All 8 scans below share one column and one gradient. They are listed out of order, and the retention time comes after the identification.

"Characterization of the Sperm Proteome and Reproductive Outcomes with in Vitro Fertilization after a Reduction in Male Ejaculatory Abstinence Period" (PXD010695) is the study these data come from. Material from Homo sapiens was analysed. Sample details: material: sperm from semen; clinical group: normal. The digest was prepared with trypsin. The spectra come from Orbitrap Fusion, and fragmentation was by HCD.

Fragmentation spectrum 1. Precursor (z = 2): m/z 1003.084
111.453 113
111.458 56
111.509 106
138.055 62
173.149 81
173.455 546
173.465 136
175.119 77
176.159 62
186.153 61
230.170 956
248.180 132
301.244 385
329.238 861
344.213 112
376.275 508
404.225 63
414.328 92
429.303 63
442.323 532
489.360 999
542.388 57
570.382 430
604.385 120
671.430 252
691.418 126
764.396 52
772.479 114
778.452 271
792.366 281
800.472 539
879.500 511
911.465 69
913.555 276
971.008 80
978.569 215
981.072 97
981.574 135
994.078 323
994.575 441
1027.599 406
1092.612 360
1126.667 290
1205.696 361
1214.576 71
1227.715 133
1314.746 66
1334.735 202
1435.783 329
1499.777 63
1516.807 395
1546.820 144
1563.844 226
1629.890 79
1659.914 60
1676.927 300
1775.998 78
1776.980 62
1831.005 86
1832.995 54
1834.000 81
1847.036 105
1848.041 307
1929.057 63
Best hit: [+229.1629]-VIQTELNVTSSDLK[+229.1629]
Probability correct: 99%
Peak annotations: y2 (489.360), intact tag (230.170), b1 (329.238), b5 (800.472), b2 (442.323), y6 (879.500), y1 (376.275), parent-NH3++ (994.575), b3 (570.382), b7 (1027.599), b12 (1516.807), a1 (301.244), y9 (1205.696), y8 (1092.612), y11 (1435.783), parent-H2O++ (994.078), y13 (1676.927), b8 (1126.667), b6 (913.555), y5 (778.452), b4 (671.430), y12 (1563.844), y7 (978.569), y10 (1334.735), y12-NH3 (1546.820), b9 (1227.715), y4 (691.418), y3 (604.385), a5 (772.479), a2 (414.328), b13 (1629.890), b10 (1314.746), b12-NH3 (1499.777), y13-NH3 (1659.914), a3 (542.388)
tR = 27.7 min

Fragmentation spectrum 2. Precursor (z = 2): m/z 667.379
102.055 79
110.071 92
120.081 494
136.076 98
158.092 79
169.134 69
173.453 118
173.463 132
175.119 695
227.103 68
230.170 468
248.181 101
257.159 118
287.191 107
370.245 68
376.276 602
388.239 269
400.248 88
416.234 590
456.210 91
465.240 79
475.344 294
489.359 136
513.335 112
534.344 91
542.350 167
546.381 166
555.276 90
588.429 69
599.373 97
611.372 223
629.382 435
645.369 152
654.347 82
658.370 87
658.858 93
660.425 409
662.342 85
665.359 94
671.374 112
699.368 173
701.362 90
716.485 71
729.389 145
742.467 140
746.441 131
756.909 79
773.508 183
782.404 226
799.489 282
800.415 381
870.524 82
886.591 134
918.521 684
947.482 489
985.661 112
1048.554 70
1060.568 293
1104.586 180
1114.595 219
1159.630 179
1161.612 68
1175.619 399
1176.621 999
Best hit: [+229.1629]-GEPWTFLVR
Probability correct: 99%
Peak annotations: y1 (175.119), y7 (918.521), b2 (416.234), immonium F (120.081), b6 (947.482), intact tag (230.170), b5 (800.415), b7 (1060.568), a2 (388.239), b5-H2O (782.404), b8 (1159.630), b4 (699.368), y2-NH3 (257.159), a4 (671.374), b1 (287.191), parent-NH3++ (658.858), y4 (534.344), parent-H2O++ (658.370), immonium E (102.055), y1-NH3 (158.092), y3-NH3 (370.245)
tR = 32.6 min

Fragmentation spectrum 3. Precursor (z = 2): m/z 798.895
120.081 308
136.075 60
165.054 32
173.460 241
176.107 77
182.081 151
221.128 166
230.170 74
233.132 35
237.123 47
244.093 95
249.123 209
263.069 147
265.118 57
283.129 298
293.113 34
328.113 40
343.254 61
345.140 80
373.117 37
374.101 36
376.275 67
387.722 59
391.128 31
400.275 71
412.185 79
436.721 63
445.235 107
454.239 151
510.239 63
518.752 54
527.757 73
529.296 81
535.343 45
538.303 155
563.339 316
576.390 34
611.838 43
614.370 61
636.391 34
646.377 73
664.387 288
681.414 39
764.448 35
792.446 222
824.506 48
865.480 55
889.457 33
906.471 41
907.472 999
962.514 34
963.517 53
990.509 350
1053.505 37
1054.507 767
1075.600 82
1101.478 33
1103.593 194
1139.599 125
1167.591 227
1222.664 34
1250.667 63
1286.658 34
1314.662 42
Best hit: [+229.1629]-LGYTQDM[+15.9949]IFTY
Probability correct: 99%
Peak annotations: b6 (907.472), b7 (1054.507), b7-CH4SO (990.509), b3 (563.339), immonium F (120.081), y2 (283.129), b4 (664.387), b8 (1167.591), b5 (792.446), int FT (249.123), b8-CH4SO (1103.593), int FT-CO (221.128), y1 (182.081), int DM[+15.9949] (263.069), a8 (1139.599), int QD (244.093), int TQD (345.140), y3-H2O (412.185), intact tag (230.170), b4-H2O (646.377), b2 (400.275), b9-CH4SO (1250.667), b1 (343.254), immonium Y (136.075), y2-H2O (265.118), a3 (535.343), b9 (1314.662), a5 (764.448), a9 (1286.658), a4 (636.391), b6-H2O (889.457), int QDM[+15.9949] (391.128)
tR = 33.0 min

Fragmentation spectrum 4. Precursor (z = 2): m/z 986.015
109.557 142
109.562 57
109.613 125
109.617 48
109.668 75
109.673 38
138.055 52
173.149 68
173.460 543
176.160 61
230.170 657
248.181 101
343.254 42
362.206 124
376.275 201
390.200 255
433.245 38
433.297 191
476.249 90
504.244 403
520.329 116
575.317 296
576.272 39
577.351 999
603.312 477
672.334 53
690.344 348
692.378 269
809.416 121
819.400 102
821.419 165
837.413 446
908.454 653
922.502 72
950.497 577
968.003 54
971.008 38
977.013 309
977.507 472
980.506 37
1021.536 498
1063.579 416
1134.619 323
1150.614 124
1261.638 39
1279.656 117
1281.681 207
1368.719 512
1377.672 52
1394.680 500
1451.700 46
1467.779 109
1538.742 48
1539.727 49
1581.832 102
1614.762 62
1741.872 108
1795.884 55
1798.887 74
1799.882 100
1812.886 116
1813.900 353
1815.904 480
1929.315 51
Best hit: [+229.1629]-C[+57.0215]NVSFLLSEDGSGK[+229.1629]
Probability correct: 99%
Peak annotations: y4 (577.351), intact tag (230.170), y7 (908.454), b6 (950.497), y11 (1368.719), b10 (1394.680), y8 (1021.536), b3 (603.312), parent-NH3++ (977.507), b5 (837.413), b7 (1063.579), b2 (504.244), b4 (690.344), y9 (1134.619), parent-H2O++ (977.013), a3 (575.317), y5 (692.378), b1 (390.200), y10 (1281.681), y1 (376.275), y2 (433.297), y6 (821.419), b8 (1150.614), a1 (362.206), a5 (809.416), b9 (1279.656), y3 (520.329), y12 (1467.779), b5-H2O (819.400), y13 (1581.832), a2 (476.249), a6 (922.502), b4-H2O (672.334), b12 (1538.742), b11 (1451.700), b9-H2O (1261.638)
tR = 28.1 min

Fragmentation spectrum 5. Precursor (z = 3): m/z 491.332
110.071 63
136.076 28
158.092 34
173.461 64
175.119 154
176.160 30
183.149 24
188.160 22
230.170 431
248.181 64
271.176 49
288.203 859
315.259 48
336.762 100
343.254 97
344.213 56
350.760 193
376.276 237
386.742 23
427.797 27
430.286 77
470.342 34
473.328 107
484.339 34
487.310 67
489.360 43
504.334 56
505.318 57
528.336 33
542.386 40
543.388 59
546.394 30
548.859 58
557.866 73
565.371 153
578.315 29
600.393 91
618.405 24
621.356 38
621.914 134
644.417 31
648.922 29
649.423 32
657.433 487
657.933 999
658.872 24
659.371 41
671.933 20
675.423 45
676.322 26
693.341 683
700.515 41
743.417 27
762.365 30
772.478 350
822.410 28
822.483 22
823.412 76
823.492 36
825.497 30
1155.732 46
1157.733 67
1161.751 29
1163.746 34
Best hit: [+229.1629]-LK[+229.1629]PGLEK[+229.1629]
Probability correct: 99%
Peak annotations: intact tag (230.170), y5 (772.478), y1 (376.276), b2++ (350.760), y6++ (565.371), b1 (343.254), y3-H2O (600.393), y2-H2O (487.310), b6++ (548.859), y2 (505.318), a1 (315.259), y4 (675.423), b2 (700.515), b5++ (484.339), b4++ (427.797), y3 (618.405), y5++ (386.742)
tR = 19.0 min

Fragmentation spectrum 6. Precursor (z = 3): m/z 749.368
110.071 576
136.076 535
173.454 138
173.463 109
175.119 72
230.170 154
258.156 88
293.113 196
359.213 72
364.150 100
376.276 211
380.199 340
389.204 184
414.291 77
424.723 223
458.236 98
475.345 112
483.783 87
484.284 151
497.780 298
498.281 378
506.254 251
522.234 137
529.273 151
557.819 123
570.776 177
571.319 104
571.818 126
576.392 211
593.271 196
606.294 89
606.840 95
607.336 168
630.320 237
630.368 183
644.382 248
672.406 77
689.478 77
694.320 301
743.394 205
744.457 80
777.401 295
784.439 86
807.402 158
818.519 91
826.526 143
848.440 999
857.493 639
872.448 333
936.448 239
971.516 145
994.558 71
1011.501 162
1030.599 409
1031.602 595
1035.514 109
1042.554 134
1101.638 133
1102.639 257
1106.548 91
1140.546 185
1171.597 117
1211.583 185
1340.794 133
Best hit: [+229.1629]-IASEM[+15.9949]AYEAVELTAAEM[+15.9949]R
Probability correct: 99%
Peak annotations: b6 (848.440), immonium Y (136.076), y8-CH4SO (872.448), y6 (694.320), b5 (777.401), y8 (936.448), y6-CH4SO (630.320), y5 (593.271), b8 (1140.546), b9 (1211.583), b4 (630.368), b7 (1011.501), y7 (807.402), intact tag (230.170), y5-CH4SO (529.273), y9-CH4SO (971.516), y4 (522.234), y10-CH4SO (1042.554), y11-CH4SO (1171.597), y9 (1035.514), int AYE (364.150), y4-CH4SO (458.236), y10 (1106.548), y2-CH4SO (258.156), b6-CH4SO (784.439), b2 (414.291), y1 (175.119)
Looks chimeric with: [+229.1629]-VSLDVNHFAPDELTVK[+229.1629], 3+, precursor 748.09. Ions: y1 (376.276), y2 (475.345), y3 (576.392), b4 (644.382), y4 (689.478), y5 (818.519), b6 (857.493), b7 (994.558), y7 (1030.599), y8 (1101.638)
tR = 28.4 min

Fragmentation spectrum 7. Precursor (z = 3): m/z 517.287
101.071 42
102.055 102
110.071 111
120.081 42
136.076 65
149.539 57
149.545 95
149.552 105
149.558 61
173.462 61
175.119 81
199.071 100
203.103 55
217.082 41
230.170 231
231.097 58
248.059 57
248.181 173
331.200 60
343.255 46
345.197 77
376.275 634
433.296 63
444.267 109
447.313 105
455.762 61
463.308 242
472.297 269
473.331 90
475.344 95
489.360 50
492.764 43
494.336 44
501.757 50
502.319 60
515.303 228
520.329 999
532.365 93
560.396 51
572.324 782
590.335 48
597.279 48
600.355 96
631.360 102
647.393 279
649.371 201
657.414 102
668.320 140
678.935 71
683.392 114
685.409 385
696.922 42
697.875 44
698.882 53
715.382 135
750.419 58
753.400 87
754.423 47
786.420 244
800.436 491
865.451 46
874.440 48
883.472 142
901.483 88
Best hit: [+229.1629]-DVAGLDTEGSK[+229.1629]
Probability correct: 99%
Peak annotations: y3 (520.329), b4 (572.324), y1 (376.275), b6 (800.436), b5 (685.409), y2 (463.308), intact tag (230.170), b3 (515.303), y4 (649.371), b7-H2O (883.472), b2 (444.267), immonium E (102.055), a5 (657.414), y4-H2O (631.360), int DT-H2O (199.071), b7 (901.483), b1 (345.197), y3-H2O (502.319), y5 (750.419), int TE (231.097), int TE-CO (203.103), y6 (865.451), int DT (217.082)
tR = 19.6 min

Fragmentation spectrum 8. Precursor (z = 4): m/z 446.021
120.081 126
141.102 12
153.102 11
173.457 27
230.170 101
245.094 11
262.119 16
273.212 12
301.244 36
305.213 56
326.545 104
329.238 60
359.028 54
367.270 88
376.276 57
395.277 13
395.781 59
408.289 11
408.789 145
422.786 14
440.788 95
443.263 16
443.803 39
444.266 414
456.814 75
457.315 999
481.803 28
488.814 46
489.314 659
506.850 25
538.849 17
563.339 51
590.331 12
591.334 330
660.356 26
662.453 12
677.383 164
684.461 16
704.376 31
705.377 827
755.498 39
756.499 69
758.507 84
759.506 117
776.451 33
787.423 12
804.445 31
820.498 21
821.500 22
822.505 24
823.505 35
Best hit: [+229.1629]-VDFNVPM[+15.9949]K[+229.1629]K[+229.1629]
Probability correct: 99%
Peak annotations: y4-CH4SO++ (457.315), b4 (705.377), y4++ (489.314), b2 (444.266), b3 (591.334), a4 (677.383), y3-CH4SO++ (408.789), immonium F (120.081), y4+++ (326.545), intact tag (230.170), y3++ (440.788), y2++ (367.270), b1 (329.238), y1 (376.276), a3 (563.339), a1 (301.244), a5 (776.451), b5 (804.445), y5-CH4SO++ (506.850), y5++ (538.849), int FN (262.119), b5-NH3 (787.423), int PM[+15.9949] (245.094)
tR = 22.2 min